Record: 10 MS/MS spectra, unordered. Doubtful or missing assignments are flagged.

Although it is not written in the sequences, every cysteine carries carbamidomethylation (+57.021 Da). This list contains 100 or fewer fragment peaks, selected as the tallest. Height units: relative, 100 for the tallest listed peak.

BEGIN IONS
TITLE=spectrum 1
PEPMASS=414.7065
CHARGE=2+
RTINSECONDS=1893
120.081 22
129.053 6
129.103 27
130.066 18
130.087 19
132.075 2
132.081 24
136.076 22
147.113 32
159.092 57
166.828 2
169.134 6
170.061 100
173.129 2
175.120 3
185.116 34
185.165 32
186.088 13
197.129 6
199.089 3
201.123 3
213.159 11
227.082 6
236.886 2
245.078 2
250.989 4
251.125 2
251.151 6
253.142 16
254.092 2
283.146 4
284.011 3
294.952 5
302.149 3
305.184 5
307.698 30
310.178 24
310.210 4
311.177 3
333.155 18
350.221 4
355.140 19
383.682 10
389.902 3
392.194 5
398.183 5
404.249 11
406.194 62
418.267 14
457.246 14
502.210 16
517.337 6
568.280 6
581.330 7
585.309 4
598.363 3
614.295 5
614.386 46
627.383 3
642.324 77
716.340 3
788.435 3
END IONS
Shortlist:
#1 WGQFYK, probability 99%
Ions assigned:
120.081 → imm F
129.103 → y(1)-H2O
130.087 → y(1)-NH3
136.076 → imm Y
147.113 → y(1)
159.092 → imm W
186.088 → internal-GQ
310.178 → y(2)
333.155 → internal-GQF
355.140 → b(3)-NH3
406.194 → p-NH3++
457.246 → y(3)
502.210 → b(4)-NH3
568.280 → y(4)-NH3
585.309 → y(4)
642.324 → y(5)

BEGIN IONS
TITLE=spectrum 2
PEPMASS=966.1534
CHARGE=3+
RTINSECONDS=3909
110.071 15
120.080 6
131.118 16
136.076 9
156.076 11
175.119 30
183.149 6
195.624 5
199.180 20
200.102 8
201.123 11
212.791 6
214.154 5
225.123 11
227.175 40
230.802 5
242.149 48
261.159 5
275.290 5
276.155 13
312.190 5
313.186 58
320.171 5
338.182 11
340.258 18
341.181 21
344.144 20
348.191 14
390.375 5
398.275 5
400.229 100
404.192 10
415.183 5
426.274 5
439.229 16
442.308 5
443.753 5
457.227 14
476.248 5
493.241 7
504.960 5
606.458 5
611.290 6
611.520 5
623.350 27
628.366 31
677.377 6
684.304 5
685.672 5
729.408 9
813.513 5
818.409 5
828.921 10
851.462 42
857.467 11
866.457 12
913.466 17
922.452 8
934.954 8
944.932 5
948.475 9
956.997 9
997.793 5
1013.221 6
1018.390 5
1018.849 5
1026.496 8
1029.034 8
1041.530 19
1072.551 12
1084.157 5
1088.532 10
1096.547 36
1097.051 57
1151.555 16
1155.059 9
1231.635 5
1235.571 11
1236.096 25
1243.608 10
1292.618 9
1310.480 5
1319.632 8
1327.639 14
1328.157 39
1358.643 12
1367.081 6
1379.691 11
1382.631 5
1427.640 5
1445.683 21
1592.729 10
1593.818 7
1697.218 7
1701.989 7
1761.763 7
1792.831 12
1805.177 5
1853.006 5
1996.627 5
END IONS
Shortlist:
#1 LQALYDPINPDRETLDQPSLTDPQR isolated at M+1, probability 30%
#2 LQALYDPINPDRETLDQ[+0.9840]PSLTDPQR, probability 30%
#3 LQALYDPIN[+0.9840]PDRETLDQPSLTDPQR, probability 25%
Ions assigned (top candidate):
136.076 → imm Y
175.119 → y(1)
214.154 → a(2)
225.123 → b(2)-NH3
242.149 → b(2)
313.186 → b(3)
348.191 → internal-ALY
398.275 → a(4)
400.229 → y(3)
426.274 → b(4)
476.248 → internal-QALY
913.466 → y(8)
1041.530 → y(9)
1096.547 → y(19)++
1097.051 → y(19)++ M+1
1379.691 → b(12)-NH3

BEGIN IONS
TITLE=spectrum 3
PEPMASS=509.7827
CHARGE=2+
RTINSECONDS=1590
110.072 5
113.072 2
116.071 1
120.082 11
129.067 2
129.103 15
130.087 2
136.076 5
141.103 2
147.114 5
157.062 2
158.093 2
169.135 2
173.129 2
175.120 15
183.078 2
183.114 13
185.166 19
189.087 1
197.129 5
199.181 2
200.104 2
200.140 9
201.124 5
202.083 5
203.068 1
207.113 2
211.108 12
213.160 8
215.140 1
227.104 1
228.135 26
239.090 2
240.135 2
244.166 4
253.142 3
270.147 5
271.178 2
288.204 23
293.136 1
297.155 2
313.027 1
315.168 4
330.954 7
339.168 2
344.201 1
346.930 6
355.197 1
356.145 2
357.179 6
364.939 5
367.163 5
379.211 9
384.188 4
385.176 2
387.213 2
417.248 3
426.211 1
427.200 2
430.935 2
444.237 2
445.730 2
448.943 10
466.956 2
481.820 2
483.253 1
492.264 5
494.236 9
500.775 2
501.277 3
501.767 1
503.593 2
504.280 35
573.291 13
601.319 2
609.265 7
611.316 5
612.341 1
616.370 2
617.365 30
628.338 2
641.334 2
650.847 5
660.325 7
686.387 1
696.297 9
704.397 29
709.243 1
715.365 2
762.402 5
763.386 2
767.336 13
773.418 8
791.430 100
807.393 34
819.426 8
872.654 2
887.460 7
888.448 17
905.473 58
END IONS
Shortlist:
#1 INSSLSELR, probability 99%
Ions assigned:
158.093 → y(1)-NH3
173.129 → internal-SL-CO
175.120 → y(1)
183.114 → internal-SL-H2O
200.140 → a(2)
201.124 → internal-SL
202.083 → internal-NS
211.108 → b(2)-NH3
228.135 → b(2)
271.178 → y(2)-NH3
288.204 → y(2)
297.155 → b(3)-H2O
315.168 → b(3)
384.188 → b(4)-H2O
385.176 → b(4)-NH3
387.213 → y(7)-H2O++
417.248 → y(3)
444.237 → y(8)-H2O++
500.775 → p-H2O++
504.280 → y(4)
617.365 → y(5)
686.387 → y(6)-H2O
704.397 → y(6)
773.418 → y(7)-H2O
791.430 → y(7)
887.460 → y(8)-H2O
888.448 → y(8)-NH3
905.473 → y(8)

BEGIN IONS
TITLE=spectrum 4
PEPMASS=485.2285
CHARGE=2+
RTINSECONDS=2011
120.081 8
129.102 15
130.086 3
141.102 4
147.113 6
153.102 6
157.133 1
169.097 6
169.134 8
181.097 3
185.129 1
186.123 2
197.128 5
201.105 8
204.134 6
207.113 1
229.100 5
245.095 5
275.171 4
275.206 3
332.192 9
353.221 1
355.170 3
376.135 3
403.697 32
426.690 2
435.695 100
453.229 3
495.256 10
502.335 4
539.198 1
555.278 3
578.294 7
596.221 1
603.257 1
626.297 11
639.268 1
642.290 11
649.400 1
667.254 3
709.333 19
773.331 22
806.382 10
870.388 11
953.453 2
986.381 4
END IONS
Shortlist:
#1 VPMM[+15.9949]YGAGK, probability 50%
#2 VPM[+15.9949]MYGAGK, probability 50%
The site of the modification is ambiguous.
Ions assigned (top candidate):
129.102 → y(1)-H2O
130.086 → y(1)-NH3
147.113 → y(1)
169.134 → a(2)
186.123 → y(2)-H2O
197.128 → b(2)
201.105 → internal-PM-CO
204.134 → y(2)
229.100 → internal-PM
275.171 → y(3)
332.192 → y(4)
376.135 → internal-PMM[+15.9949]
403.697 → y(8)-CH4SO++
435.695 → y(8)++
453.229 → p-CH4SO++
495.256 → y(5)
539.198 → internal-PMM[+15.9949]Y
578.294 → y(6)-CH4SO
596.221 → internal-PMM[+15.9949]YG
642.290 → y(6)
667.254 → internal-PMM[+15.9949]YGA
709.333 → y(7)-CH4SO
773.331 → y(7)
806.382 → y(8)-CH4SO
870.388 → y(8)

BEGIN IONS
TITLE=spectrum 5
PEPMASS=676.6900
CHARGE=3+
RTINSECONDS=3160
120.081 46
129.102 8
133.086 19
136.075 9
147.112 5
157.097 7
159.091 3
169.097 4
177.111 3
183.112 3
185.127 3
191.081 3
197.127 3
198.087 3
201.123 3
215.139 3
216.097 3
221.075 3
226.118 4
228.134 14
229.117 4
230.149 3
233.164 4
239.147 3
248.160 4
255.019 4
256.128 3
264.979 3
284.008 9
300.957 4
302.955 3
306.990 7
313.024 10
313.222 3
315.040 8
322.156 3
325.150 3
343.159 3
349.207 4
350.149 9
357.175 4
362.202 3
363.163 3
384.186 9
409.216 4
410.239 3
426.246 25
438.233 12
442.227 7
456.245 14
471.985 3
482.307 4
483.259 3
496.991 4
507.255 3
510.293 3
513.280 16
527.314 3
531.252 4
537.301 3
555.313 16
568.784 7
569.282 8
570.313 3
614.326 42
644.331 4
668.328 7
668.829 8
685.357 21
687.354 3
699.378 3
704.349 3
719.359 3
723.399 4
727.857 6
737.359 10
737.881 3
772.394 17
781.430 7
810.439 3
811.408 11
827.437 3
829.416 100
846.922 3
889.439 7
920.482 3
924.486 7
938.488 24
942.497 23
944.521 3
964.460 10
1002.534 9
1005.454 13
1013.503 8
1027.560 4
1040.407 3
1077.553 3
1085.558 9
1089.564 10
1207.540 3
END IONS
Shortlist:
#1 VGALDVPASQFLGSATSPGPR isolated at M+1, probability 90%
Ions assigned:
120.081 → imm F
129.102 → a(2)
157.097 → b(2)
169.097 → internal-PA
185.127 → internal-AL
197.127 → internal-VP
198.087 → internal-SQ-H2O
201.123 → internal-LD-CO
216.097 → internal-SQ
228.134 → b(3)
229.117 → internal-LD
256.128 → internal-PAS
343.159 → internal-TSPG
357.175 → internal-GALD
363.163 → internal-SQF
384.186 → internal-PASQ
409.216 → y(4)-NH3
426.246 → y(4)
438.233 → b(5)-H2O
456.245 → b(5)
513.280 → y(5)
531.252 → internal-PASQF
537.301 → b(6)-H2O
555.313 → b(6)
614.326 → y(6)
668.328 → y(7)-NH3
685.357 → y(7)
723.399 → b(8)
772.394 → y(8)
810.439 → b(9)
811.408 → y(9)-H2O
829.416 → y(9)
920.482 → b(10)-H2O
924.486 → y(10)-H2O
938.488 → b(10)
942.497 → y(10)
1085.558 → b(11)
1089.564 → y(11)

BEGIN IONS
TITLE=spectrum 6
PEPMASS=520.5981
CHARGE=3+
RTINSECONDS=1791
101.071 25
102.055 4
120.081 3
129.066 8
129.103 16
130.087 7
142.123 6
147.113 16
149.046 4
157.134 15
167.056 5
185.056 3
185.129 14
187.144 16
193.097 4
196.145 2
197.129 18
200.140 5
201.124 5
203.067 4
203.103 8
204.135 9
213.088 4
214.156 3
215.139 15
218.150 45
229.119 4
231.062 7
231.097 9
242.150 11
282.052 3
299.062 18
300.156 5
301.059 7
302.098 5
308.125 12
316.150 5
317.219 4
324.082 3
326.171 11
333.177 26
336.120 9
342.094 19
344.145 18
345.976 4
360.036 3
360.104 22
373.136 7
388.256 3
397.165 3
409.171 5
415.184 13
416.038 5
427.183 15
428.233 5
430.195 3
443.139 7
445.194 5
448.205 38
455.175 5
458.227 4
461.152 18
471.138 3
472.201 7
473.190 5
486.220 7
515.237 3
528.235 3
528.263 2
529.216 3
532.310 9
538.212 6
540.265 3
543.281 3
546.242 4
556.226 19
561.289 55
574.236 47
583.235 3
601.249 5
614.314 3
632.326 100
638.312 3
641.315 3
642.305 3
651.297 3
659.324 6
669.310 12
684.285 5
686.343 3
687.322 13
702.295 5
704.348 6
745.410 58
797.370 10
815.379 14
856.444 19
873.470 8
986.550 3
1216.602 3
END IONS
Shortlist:
#1 ITEN[+0.9840]DIQIALDDAK, probability 99%
Ions assigned:
101.071 → imm Q
102.055 → imm E
129.103 → y(1)-H2O
130.087 → y(1)-NH3
147.113 → y(1)
157.134 → internal-IA-CO
185.129 → internal-IA
187.144 → a(2)
197.129 → b(2)-H2O
200.140 → y(2)-H2O
201.124 → y(2)-NH3
203.067 → internal-N[+0.9840]D-CO
203.103 → internal-TE-CO
213.088 → internal-TE-H2O
214.156 → internal-IQ-CO
215.139 → b(2)
218.150 → y(2)
229.119 → internal-DI
231.062 → internal-N[+0.9840]D
231.097 → internal-TE
242.150 → internal-IQ
300.156 → internal-ALD
302.098 → internal-DDA
316.150 → y(3)-NH3
326.171 → b(3)-H2O
333.177 → y(3)
342.094 → internal-EN[+0.9840]D-H2O
344.145 → internal-N[+0.9840]DI
360.104 → internal-EN[+0.9840]D
415.184 → internal-ALDD
428.233 → y(8)-H2O++
430.195 → y(4)-H2O
448.205 → y(4)
461.152 → internal-TEN[+0.9840]D
473.190 → internal-EN[+0.9840]DI
543.281 → y(5)-H2O
546.242 → a(5)
556.226 → b(5)-H2O
561.289 → y(5)
574.236 → b(5)
614.314 → y(6)-H2O
632.326 → y(6)
659.324 → a(6)
669.310 → b(6)-H2O
687.322 → b(6)
745.410 → y(7)
797.370 → b(7)-H2O
815.379 → b(7)
856.444 → y(8)-NH3
873.470 → y(8)
986.550 → y(9)
1216.602 → y(11)

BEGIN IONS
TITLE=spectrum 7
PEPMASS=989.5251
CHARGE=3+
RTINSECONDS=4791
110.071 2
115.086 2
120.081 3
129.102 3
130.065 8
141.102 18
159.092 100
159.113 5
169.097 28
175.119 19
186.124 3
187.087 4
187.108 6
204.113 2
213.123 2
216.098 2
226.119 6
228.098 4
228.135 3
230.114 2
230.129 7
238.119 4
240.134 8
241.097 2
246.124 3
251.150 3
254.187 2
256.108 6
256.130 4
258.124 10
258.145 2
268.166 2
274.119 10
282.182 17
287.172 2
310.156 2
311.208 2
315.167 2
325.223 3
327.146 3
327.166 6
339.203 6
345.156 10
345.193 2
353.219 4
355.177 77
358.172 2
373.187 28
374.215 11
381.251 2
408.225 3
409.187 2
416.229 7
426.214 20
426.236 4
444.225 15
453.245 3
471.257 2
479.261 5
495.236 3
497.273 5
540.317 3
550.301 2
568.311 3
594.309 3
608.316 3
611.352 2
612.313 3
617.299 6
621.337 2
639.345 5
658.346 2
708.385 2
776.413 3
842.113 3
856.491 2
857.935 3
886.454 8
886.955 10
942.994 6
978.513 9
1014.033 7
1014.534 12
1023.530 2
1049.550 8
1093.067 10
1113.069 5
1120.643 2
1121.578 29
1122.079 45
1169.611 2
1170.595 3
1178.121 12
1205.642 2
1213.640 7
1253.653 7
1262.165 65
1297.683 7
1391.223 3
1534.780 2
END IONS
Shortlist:
#1 VSWAPALGSAAALGYHVQFGPLRGGEAQR, probability 99%
Ions assigned:
110.071 → imm H
120.081 → imm F
159.092 → imm W
159.113 → a(2)
169.097 → b(2)-H2O
175.119 → y(1)
187.108 → b(2)
216.098 → internal-GSA
228.135 → internal-VQ
230.114 → internal-SAA
230.129 → internal-WA-CO
240.134 → internal-APA
246.124 → internal-SW-CO
256.108 → internal-SW-H2O
258.124 → internal-WA
258.145 → internal-LGS
268.166 → internal-GPL
274.119 → internal-SW
282.182 → internal-PAL
327.146 → internal-SWA-H2O
339.203 → internal-PALG
345.156 → internal-SWA
345.193 → a(3)
353.219 → internal-APAL
355.177 → b(3)-H2O
373.187 → b(3)
374.215 → y(3)
416.229 → a(4)
426.214 → b(4)-H2O
426.236 → internal-PALGS
444.225 → b(4)
497.273 → internal-PALGSA
612.313 → b(6)
617.299 → y(6)
658.346 → y(12)++
776.413 → y(14)++
857.935 → y(15)++
886.454 → y(16)++
886.955 → y(16)++ M+1
942.994 → y(17)++
978.513 → y(18)++
1014.033 → y(19)++
1014.534 → y(19)++ M+1
1023.530 → y(10)-NH3
1049.550 → y(20)++
1093.067 → y(21)++
1113.069 → y(22)-NH3++
1121.578 → y(22)++
1122.079 → y(22)++ M+1
1169.611 → y(11)-H2O
1170.595 → y(11)-NH3
1178.121 → y(23)++
1213.640 → y(24)++
1253.653 → y(25)-NH3++
1262.165 → y(25)++
1297.683 → y(26)++
1534.780 → b(16)-H2O

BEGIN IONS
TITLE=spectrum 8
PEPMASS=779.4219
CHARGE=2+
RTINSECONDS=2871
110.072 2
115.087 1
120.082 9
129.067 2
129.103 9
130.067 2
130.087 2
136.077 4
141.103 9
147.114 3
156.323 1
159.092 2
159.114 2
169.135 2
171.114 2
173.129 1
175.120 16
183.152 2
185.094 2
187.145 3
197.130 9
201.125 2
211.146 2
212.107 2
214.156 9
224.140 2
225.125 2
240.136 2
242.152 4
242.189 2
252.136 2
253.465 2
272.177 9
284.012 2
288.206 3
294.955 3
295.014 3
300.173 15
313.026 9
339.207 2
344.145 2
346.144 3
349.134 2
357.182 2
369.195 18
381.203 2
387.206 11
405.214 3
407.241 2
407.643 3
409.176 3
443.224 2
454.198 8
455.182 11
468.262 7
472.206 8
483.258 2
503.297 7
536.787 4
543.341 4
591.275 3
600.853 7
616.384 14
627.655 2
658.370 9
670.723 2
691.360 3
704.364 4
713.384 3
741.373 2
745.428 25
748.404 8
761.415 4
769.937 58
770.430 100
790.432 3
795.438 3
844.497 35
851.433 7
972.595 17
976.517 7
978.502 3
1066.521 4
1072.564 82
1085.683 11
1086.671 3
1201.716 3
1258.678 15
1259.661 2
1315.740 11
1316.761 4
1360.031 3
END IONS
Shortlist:
#1 QLDDLKVELSQLR isolated at M+1, probability 90%
Ions assigned:
173.129 → internal-LS-CO
175.120 → y(1)
201.125 → internal-LS
214.156 → a(2)
224.140 → b(2)-H2O
225.125 → b(2)-NH3
242.152 → b(2)
242.189 → internal-LK
288.206 → y(2)
357.182 → b(3)
454.198 → b(4)-H2O
455.182 → b(4)-NH3
472.206 → b(4)
503.297 → y(4)
543.341 → y(9)++
600.853 → y(10)++
616.384 → y(5)
658.370 → y(11)++
713.384 → b(6)
745.428 → y(6)
769.937 → p-H2O++
770.430 → p-NH3++
795.438 → b(7)-NH3
844.497 → y(7)
972.595 → y(8)
1085.683 → y(9)
1315.740 → y(11)

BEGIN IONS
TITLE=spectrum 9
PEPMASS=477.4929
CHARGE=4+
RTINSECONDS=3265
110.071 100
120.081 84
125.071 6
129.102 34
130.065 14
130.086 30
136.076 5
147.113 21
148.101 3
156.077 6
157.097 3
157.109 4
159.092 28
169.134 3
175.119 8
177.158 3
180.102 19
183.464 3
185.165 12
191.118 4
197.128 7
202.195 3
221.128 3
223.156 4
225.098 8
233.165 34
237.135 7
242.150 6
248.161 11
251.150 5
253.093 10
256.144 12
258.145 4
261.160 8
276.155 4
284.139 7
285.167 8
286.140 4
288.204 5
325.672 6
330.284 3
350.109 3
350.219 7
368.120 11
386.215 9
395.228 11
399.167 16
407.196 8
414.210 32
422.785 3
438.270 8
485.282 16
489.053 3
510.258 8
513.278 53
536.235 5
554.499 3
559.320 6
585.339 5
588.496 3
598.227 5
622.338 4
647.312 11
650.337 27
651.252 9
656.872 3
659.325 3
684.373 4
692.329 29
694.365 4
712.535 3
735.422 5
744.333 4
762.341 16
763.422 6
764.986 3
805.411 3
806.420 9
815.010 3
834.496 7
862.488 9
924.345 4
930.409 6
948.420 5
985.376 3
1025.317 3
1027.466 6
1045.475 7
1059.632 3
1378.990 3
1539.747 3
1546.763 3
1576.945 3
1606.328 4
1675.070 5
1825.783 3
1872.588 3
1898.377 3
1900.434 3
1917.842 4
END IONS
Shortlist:
#1 RGAEVHLVPWN[+0.9840]HDFTK, probability 99%
Ions assigned:
110.071 → imm H
120.081 → imm F
129.102 → y(1)-H2O
130.086 → y(1)-NH3
147.113 → y(1)
159.092 → imm W
169.134 → internal-VP-CO
197.128 → internal-VP
223.156 → internal-HL-CO
225.098 → internal-N[+0.9840]H-CO
237.135 → internal-VH
248.161 → y(2)
251.150 → internal-HL
253.093 → internal-N[+0.9840]H
256.144 → internal-PW-CO
284.139 → internal-PW
285.167 → b(3)
325.672 → b(6)++
350.219 → internal-VHL
368.120 → internal-N[+0.9840]HD
386.215 → a(4)
395.228 → y(3)
399.167 → internal-PWN[+0.9840]
414.210 → b(4)
485.282 → a(5)
510.258 → y(4)
513.278 → b(5)
622.338 → a(6)
647.312 → y(5)
650.337 → b(6)
651.252 → internal-PWN[+0.9840]HD
735.422 → a(7)
744.333 → y(6)-H2O
762.341 → y(6)
763.422 → b(7)
834.496 → a(8)
862.488 → b(8)
930.409 → y(7)-H2O
948.420 → y(7)
1027.466 → y(8)-H2O
1045.475 → y(8)

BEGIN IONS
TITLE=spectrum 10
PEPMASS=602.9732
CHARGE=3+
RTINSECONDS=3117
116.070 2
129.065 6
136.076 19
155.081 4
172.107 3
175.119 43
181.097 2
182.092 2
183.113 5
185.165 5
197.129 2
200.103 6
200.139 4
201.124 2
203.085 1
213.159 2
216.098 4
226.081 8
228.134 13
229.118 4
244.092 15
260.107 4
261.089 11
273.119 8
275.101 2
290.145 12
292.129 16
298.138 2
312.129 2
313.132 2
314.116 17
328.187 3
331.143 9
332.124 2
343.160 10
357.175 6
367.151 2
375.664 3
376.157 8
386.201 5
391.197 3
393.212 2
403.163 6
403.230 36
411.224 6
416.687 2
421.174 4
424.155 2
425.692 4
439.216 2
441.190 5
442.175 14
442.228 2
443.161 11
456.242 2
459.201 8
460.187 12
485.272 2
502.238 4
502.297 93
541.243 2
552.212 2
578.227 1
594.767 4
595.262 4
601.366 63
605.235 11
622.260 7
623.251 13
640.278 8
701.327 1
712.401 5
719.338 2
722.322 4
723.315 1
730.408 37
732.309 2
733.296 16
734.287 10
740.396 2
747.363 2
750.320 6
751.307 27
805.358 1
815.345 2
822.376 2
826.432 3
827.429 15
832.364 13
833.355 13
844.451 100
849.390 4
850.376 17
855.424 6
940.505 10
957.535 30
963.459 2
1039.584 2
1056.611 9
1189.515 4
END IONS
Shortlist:
#1 QAMQ[+0.9840]YQVLNEVVIDR, probability 85%
#2 QAMQYQ[+0.9840]VLNEVVIDR, probability 15%
The site of the modification is ambiguous.
Ions assigned (top candidate):
136.076 → imm Y
172.107 → a(2)
175.119 → y(1)
182.092 → b(2)-H2O
185.165 → internal-VL-CO
200.103 → b(2)
200.139 → internal-QV-CO
201.124 → internal-EV-CO
203.085 → internal-AM
213.159 → internal-VL
216.098 → internal-NE-CO
226.081 → internal-NE-H2O
228.134 → internal-QV
229.118 → internal-EV
244.092 → internal-NE
261.089 → internal-MQ[+0.9840]
273.119 → y(2)-NH3
290.145 → y(2)
292.129 → internal-YQ
313.132 → b(3)-H2O
314.116 → b(3)-NH3
328.187 → internal-EVV
331.143 → b(3)
343.160 → internal-NEV
357.175 → internal-LNE
386.201 → y(3)-NH3
391.197 → internal-YQV
403.230 → y(3)
421.174 → internal-Q[+0.9840]YQ
424.155 → internal-MQ[+0.9840]Y
442.175 → b(4)-H2O
442.228 → internal-NEVV
443.161 → b(4)-NH3
456.242 → internal-VLNE
460.187 → b(4)
485.272 → y(4)-NH3
502.297 → y(4)
552.212 → internal-MQ[+0.9840]YQ
601.366 → y(5)
605.235 → b(5)-H2O
623.251 → b(5)
712.401 → y(6)-H2O
723.315 → a(6)
730.408 → y(6)
733.296 → b(6)-H2O
734.287 → b(6)-NH3
751.307 → b(6)
822.376 → a(7)
827.429 → y(7)-NH3
832.364 → b(7)-H2O
833.355 → b(7)-NH3
844.451 → y(7)
850.376 → b(7)
940.505 → y(8)-NH3
957.535 → y(8)
963.459 → b(8)
1039.584 → y(9)-NH3
1056.611 → y(9)
1189.515 → b(10)-NH3

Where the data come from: The material is from Homo sapiens. Digest: trypsin. How were the ions fragmented? By HCD.